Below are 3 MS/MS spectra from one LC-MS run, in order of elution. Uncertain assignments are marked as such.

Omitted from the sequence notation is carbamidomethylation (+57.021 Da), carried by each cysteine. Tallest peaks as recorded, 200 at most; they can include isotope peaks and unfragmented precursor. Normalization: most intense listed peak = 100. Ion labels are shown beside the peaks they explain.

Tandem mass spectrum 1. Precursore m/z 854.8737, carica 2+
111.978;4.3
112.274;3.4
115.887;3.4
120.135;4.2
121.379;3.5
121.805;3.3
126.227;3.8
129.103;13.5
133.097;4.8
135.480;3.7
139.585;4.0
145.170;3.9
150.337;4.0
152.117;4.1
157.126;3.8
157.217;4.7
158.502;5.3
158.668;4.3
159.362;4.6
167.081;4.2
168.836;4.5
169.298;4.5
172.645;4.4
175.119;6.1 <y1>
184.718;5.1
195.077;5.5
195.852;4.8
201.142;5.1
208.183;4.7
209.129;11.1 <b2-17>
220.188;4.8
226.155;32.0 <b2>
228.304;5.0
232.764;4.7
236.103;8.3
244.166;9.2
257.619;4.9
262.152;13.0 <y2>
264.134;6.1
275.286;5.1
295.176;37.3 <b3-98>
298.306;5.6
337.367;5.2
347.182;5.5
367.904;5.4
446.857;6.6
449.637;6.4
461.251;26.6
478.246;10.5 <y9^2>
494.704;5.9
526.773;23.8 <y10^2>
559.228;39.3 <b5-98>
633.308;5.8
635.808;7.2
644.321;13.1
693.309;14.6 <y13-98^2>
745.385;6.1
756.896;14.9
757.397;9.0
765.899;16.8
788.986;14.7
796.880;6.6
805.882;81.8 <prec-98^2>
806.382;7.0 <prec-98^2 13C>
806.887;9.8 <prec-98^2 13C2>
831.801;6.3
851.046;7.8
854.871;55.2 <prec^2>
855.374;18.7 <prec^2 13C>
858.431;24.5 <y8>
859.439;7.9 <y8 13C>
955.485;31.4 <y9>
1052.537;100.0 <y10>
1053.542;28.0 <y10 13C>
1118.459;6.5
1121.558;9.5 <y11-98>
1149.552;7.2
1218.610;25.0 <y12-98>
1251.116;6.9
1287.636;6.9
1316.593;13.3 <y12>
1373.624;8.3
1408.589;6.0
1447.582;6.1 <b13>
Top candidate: KPS(+79.97)PS(+79.97)PPPPTATESR
Match confidence: very strong, 99%
Could also be: none close

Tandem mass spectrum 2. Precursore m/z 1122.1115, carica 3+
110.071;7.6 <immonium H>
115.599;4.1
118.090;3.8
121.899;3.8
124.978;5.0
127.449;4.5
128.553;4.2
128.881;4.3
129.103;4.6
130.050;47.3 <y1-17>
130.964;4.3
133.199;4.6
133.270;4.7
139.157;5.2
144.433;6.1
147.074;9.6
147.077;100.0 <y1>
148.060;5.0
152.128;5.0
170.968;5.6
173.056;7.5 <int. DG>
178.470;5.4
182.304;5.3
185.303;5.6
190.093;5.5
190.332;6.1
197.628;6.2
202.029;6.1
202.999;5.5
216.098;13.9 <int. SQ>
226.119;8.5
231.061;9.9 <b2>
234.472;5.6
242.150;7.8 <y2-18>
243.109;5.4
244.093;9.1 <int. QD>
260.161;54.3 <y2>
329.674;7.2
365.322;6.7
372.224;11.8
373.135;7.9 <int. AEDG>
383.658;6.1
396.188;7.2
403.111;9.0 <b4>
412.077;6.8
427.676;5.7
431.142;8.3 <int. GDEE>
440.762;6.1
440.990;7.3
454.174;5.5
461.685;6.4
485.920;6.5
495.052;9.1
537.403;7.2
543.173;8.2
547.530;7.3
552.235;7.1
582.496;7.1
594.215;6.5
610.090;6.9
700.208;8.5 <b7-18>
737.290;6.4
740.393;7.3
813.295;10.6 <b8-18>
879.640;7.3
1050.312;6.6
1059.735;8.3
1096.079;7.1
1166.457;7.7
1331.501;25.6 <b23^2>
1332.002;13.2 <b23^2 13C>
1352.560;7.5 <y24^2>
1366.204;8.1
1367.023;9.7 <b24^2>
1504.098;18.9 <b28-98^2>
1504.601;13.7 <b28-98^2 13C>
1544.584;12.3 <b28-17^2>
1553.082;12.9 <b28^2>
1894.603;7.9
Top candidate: DDGDEEGLLTHS(+79.97)EEELEHSQDTDAEDGALQ
Match confidence: very weak, 20%
Could also be: DDGDEEGLLTHSEEELEHS(+79.97)QDTDAEDGALQ (very weak, 15%); DDGDEEGLLT(+79.97)HSEEELEHSQDTDAEDGALQ (very weak, 10%); DDGDEEGLLTHSEEELEHSQDT(+79.97)DAEDGALQ (very weak, 10%)
The site of the modification is ambiguous.

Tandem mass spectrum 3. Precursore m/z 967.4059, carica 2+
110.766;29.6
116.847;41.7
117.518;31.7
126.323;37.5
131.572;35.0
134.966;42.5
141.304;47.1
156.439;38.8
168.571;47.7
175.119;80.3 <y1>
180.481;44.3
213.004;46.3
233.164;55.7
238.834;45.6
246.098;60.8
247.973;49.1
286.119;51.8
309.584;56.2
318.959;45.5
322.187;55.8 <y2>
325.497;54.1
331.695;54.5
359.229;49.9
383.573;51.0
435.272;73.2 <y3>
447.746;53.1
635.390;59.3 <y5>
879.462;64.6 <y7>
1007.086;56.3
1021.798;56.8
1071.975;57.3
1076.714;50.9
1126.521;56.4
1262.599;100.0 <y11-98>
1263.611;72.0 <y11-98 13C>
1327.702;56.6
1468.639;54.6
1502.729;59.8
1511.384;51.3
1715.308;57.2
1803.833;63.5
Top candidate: (+42.01)-AMGSGGAGS(+79.97)EQEDTVLFR
Match confidence: strong, 90%
Could also be: none close

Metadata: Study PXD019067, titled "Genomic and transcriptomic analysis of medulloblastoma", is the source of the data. Material from Mus musculus was analysed. Sample conditions: material: cerebellar neural progenitor cells (primary culture); extract: phosphopeptides. The proteins were cleaved with trypsin. Measured on LTQ Orbitrap Elite.